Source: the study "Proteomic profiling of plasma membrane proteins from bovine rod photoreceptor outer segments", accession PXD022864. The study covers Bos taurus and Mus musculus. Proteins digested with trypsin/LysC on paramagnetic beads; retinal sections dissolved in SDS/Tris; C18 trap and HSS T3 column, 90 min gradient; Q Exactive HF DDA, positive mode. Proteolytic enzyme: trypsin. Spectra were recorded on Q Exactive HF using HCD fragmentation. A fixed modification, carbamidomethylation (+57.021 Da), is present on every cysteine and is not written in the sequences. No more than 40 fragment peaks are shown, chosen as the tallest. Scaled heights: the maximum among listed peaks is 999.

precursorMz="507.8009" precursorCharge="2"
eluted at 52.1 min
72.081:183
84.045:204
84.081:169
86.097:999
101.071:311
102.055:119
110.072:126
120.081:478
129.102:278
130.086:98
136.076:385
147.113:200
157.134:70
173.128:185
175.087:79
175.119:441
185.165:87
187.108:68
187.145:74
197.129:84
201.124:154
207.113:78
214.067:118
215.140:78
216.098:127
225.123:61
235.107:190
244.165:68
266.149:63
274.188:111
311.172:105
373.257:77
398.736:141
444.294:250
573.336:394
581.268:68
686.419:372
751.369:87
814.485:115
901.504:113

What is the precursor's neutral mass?
The neutral mass is 1013.587 Da, from (m/z − 1.00728) × 2.

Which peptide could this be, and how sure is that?
#1 LSQLEAVVR, 99%

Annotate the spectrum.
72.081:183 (Imm-V)
84.045:204 (Imm-E-H2O)
84.081:169 (?)
86.097:999 (Imm-L/I)
101.071:311 (Imm-Q)
102.055:119 (Imm-E)
110.072:126 (?)
120.081:478 (?)
129.102:278 (?)
130.086:98 (?)
136.076:385 (?)
147.113:200 (?)
157.134:70 (?)
173.128:185 (a2)
175.087:79 (?)
175.119:441 (y1)
185.165:87 (?)
187.108:68 (?)
187.145:74 (?)
197.129:84 (?)
201.124:154 (b2)
207.113:78 (?)
214.067:118 (?)
215.140:78 (?)
216.098:127 (int. SQ)
225.123:61 (?)
235.107:190 (?)
244.165:68 (?)
266.149:63 (?)
274.188:111 (y2)
311.172:105 (b3-H2O)
373.257:77 (y3)
398.736:141 (y7-H2O^2)
444.294:250 (y4)
573.336:394 (y5)
581.268:68 (?)
686.419:372 (y6)
751.369:87 (?)
814.485:115 (y7)
901.504:113 (y8)

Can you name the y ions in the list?
y1, y2, y3, y4, y5, y6, y7 and y8.

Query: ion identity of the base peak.
The ion Imm-L/I gives the peak at m/z 86.097; it corresponds to the immonium ion of leucine or isoleucine.

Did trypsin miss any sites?
None were missed.